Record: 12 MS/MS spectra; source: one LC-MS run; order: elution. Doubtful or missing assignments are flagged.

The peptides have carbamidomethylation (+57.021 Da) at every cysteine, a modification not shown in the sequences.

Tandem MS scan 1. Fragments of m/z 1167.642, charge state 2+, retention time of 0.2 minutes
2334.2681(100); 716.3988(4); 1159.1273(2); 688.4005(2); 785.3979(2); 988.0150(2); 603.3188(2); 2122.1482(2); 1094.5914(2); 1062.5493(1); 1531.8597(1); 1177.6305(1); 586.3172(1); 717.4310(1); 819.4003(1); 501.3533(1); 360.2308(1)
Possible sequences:
1. VLFENISFNINEGDKIAIVAK [fairly confident, 90%]
Assignments: 360.2308 (b3), 603.3188 (b5), 716.3988 (b6), 1094.5914 (b20++), 1159.1273 (precursor-NH3++), 1177.6305 (b10), 1531.8597 (y14), 2122.1482 (y19)

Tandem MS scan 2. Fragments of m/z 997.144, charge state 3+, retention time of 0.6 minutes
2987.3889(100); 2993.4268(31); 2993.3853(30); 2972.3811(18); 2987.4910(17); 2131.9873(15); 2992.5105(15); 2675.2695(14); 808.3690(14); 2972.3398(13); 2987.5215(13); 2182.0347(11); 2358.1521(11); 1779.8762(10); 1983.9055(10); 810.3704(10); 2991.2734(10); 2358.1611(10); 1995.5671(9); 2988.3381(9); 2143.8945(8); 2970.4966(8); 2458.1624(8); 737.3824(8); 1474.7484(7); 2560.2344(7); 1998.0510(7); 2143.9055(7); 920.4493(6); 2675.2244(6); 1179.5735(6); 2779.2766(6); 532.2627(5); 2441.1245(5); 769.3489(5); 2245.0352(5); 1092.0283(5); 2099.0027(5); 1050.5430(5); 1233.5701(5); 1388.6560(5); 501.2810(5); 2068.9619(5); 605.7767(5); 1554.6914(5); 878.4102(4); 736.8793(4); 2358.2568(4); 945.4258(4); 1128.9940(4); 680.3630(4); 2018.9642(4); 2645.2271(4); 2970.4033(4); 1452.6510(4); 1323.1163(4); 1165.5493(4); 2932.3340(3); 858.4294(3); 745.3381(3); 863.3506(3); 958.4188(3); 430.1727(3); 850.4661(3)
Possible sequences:
1. WQDMALLPHSSADTLLCEIFEWNGR [fairly confident, 90%]
Assignments: 430.1727 (b3), 532.2627 (y4), 605.7767 (y9++), 745.3381 (b6), 808.3690 (y6), 858.4294 (b7), 1179.5735 (b10), 1452.6510 (b13), 1779.8762 (b16), 2068.9619 (b18), 2131.9873 (y18), 2182.0347 (b19), 2245.0352 (y19), 2358.1521 (y20), 2441.1245 (b21-NH3), 2458.1624 (b21), 2560.2344 (y22), 2675.2695 (y23)

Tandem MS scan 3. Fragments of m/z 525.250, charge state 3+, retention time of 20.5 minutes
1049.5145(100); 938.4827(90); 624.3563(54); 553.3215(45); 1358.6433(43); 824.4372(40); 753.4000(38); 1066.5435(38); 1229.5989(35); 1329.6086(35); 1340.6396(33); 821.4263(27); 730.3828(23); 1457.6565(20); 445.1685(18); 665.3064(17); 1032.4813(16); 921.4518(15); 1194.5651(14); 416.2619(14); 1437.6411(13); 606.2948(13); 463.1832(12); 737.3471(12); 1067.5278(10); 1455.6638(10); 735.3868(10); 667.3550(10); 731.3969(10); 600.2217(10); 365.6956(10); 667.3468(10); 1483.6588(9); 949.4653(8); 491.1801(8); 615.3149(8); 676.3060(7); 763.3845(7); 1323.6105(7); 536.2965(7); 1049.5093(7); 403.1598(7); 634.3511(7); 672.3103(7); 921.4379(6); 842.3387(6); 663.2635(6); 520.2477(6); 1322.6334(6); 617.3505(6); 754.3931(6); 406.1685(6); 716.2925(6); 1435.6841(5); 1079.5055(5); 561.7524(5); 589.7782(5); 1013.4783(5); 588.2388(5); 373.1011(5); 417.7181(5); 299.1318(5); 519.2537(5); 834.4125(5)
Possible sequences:
1. TNEYQNAEAHQLR [confident, 99%]
Assignments: 416.2619 (y3), 491.1801 (b4-NH3), 519.2537 (precursor-H2O+++), 536.2965 (y4-NH3), 553.3215 (y4), 606.2948 (y10-H2O++), 624.3563 (y5), 735.3868 (y6-H2O), 753.4000 (y6), 824.4372 (y7), 921.4518 (y8-NH3), 938.4827 (y8), 1049.5145 (y9-NH3), 1066.5435 (y9), 1229.5989 (y10), 1340.6396 (y11-H2O), 1358.6433 (y11), 1455.6638 (y12-NH3)

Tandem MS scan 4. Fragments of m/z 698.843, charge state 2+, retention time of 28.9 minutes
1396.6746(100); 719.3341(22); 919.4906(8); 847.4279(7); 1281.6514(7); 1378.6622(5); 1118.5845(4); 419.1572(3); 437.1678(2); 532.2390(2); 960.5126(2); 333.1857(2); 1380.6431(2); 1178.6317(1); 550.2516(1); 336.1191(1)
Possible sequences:
1. SMMKPIENYGVK [tentative, 60%]
2. anything else [tentative, 40%]
Assignments: 919.4906 (y8), 1178.6317 (y10)

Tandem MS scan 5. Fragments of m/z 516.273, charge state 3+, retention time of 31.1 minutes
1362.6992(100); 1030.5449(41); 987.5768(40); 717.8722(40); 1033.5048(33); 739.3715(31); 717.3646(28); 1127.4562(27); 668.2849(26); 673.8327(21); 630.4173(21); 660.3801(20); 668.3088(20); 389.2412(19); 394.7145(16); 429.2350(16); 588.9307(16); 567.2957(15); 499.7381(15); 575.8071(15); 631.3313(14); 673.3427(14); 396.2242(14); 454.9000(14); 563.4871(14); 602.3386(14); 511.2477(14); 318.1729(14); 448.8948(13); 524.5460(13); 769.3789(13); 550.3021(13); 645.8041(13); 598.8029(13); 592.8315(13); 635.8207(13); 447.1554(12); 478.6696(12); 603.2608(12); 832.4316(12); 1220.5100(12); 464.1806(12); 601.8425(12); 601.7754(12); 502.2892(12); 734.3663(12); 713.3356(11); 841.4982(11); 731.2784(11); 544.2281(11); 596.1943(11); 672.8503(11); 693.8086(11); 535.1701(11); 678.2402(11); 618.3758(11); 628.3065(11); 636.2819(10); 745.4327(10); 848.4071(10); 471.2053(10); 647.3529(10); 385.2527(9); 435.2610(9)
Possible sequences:
1. LACSQIEDKIIEK [fairly confident, 90%]
Assignments: 389.2412 (y3), 429.2350 (y7-NH3++), 592.8315 (y10-H2O++), 601.8425 (y10++), 602.3386 (y10++ M+1), 630.4173 (y5), 672.8503 (y11-H2O++), 673.3427 (b6), 717.3646 (y12++), 717.8722 (y12++ M+1), 745.4327 (y6), 987.5768 (y8), 1362.6992 (y11)

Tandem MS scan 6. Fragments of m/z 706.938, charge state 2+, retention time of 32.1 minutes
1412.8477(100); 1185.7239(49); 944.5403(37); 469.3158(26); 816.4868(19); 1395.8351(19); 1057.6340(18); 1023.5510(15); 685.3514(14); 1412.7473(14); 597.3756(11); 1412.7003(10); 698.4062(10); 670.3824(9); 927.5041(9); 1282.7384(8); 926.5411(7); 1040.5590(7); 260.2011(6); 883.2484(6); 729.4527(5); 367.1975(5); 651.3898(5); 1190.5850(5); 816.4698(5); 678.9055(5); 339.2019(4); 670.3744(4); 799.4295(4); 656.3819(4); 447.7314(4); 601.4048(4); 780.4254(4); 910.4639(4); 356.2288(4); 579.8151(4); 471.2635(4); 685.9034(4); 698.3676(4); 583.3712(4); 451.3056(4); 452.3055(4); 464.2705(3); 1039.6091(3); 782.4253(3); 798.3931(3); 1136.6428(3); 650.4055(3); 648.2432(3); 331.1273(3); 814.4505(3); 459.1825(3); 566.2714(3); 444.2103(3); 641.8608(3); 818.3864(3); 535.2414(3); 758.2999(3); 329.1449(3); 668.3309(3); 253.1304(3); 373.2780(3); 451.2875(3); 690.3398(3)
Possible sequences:
1. LNKIQSENILLK [fairly confident, 90%]
Assignments: 260.2011 (y2), 331.1273 (SEN internal), 339.2019 (b3-NH3), 356.2288 (b3), 373.2780 (y3), 444.2103 (SENI internal), 451.3056 (b4-H2O), 459.1825 (QSEN internal), 469.3158 (b4), 583.3712 (y5-NH3), 597.3756 (b5), 641.8608 (y11-NH3++), 698.4062 (precursor-NH3++), 729.4527 (y6), 816.4868 (y7), 910.4639 (b8-NH3), 926.5411 (y8-H2O), 927.5041 (b8), 944.5403 (y8), 1023.5510 (b9-NH3), 1039.6091 (y9-H2O), 1040.5590 (b9), 1057.6340 (y9), 1136.6428 (b10-NH3), 1185.7239 (y10), 1282.7384 (y11-NH3), 1412.8477 (precursor)

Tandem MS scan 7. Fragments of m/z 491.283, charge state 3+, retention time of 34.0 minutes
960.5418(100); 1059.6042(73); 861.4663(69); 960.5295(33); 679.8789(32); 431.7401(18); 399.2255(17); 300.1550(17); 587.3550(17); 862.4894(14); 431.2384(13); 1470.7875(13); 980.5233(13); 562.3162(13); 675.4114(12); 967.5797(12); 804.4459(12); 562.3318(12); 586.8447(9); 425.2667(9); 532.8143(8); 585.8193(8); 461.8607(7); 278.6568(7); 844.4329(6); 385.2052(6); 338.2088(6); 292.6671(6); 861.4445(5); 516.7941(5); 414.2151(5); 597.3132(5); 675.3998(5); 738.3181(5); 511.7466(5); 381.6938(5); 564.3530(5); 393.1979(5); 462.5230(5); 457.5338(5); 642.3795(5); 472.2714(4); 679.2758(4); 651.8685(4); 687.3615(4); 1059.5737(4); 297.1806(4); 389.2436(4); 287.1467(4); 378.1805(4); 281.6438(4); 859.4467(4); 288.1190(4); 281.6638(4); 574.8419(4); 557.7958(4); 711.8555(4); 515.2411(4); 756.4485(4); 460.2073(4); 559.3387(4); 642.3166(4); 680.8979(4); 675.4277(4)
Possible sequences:
1. IGEIVVGEIHHIR [confident, 99%]
Assignments: 281.6638 (y4++), 300.1550 (b3), 338.2088 (y5++), 385.2052 (VVGE internal), 399.2255 (GEIV internal), 425.2667 (y3), 431.2384 (y7++), 562.3162 (y4), 586.8447 (y10++), 675.3998 (y5), 679.8789 (y12++), 804.4459 (y6), 844.4329 (y7-NH3), 861.4663 (y7), 960.5418 (y8), 1059.6042 (y9)

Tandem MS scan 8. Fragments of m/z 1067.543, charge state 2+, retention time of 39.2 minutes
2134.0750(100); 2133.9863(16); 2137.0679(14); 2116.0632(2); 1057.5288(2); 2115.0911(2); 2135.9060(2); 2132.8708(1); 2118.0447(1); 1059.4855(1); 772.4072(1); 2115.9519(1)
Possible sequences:
1. MKVLANDGLDQSGIDSLTEK [tentative, 60%]
2. anything else [tentative, 40%]
Assignments: 772.4072 (b7), 1057.5288 (b10), 2134.0750 (precursor)

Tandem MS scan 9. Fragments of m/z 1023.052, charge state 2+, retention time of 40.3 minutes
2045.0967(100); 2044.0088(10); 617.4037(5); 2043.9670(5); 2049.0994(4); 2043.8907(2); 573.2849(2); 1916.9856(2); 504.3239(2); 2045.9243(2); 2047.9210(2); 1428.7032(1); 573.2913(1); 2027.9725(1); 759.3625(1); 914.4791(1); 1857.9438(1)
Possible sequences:
1. KYIVLPSDKLEWPEEAK [fairly confident, 90%]
Assignments: 504.3239 (b4), 573.2849 (y5), 617.4037 (b5), 759.3625 (y6), 914.4791 (b15++), 1428.7032 (y12), 1916.9856 (y16), 2045.0967 (precursor)

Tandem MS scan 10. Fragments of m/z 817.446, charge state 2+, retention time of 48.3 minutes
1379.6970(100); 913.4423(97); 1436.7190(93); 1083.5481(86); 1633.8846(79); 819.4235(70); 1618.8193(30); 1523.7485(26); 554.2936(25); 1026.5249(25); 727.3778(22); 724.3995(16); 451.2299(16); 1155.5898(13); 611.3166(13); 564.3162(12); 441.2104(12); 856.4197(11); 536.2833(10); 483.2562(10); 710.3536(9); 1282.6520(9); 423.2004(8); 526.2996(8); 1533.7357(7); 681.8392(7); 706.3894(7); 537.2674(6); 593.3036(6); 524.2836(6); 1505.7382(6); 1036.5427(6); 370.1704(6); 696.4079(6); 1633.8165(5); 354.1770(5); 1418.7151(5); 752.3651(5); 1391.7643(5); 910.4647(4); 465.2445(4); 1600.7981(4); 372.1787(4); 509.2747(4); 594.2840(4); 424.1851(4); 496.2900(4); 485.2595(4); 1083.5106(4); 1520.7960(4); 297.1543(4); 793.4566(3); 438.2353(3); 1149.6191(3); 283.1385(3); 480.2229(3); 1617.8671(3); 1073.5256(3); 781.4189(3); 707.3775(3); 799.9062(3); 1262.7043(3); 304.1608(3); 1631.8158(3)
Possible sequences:
1. IEELLNEFLETRK [fairly confident, 90%]
Assignments: 372.1787 (b3), 485.2595 (b4), 793.4566 (y6), 1036.5427 (y8), 1149.6191 (y9), 1262.7043 (y10), 1391.7643 (y11), 1520.7960 (y12), 1633.8846 (precursor)

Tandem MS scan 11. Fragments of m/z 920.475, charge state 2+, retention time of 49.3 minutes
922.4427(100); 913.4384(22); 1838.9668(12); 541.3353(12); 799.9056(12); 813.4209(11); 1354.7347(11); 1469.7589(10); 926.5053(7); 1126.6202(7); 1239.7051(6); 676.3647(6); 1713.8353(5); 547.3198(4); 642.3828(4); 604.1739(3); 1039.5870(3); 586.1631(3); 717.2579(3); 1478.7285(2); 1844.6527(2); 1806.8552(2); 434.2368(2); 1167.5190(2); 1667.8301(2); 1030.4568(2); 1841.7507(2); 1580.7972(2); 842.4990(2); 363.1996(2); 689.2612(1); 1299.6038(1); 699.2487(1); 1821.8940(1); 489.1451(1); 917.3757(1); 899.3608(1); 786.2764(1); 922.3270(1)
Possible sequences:
1. TLFNM[Oxidation]NNFSITPPLSK [fairly confident, 90%]
Assignments: 541.3353 (y5), 642.3828 (y6), 842.4990 (y8), 1299.6038 (b11), 1478.7285 (y13)

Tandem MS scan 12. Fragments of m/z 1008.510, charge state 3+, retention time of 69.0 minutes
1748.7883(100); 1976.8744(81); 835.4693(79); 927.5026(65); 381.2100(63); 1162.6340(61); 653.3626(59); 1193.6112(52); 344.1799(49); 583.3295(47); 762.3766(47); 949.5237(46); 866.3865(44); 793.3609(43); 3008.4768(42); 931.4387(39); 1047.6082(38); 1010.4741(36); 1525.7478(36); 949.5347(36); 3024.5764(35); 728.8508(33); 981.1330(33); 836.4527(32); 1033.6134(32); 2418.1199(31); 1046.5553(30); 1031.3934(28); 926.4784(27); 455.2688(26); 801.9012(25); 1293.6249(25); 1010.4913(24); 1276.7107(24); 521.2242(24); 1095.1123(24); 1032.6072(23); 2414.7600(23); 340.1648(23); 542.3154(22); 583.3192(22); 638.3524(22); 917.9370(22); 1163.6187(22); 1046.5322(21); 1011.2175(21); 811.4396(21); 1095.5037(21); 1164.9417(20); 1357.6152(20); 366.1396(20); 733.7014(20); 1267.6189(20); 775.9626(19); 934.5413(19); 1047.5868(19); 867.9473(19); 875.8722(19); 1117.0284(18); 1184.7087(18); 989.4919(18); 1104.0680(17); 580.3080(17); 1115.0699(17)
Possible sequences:
1. ALNKPENTYDFYYEIDVLNNLLSFK [fairly confident, 90%]
Assignments: 381.2100 (y3), 521.2242 (YEID internal), 653.3626 (b6), 728.8508 (b12++), 835.4693 (y7), 866.3865 (b14-NH3++), 931.4387 (b15++), 1047.6082 (y9), 1162.6340 (y10), 1293.6249 (b11), 1748.7883 (b14), 1976.8744 (b16)

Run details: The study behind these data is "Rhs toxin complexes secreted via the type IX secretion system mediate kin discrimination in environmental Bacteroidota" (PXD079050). Source organism: Chryseobacterium nematophagum. Sample details: material: culture supernatant (secreted proteins); time: overnight culture; extract: TCA precipitation. Peptides were generated by digestion with trypsin. The measurements were made on timsTOF HT.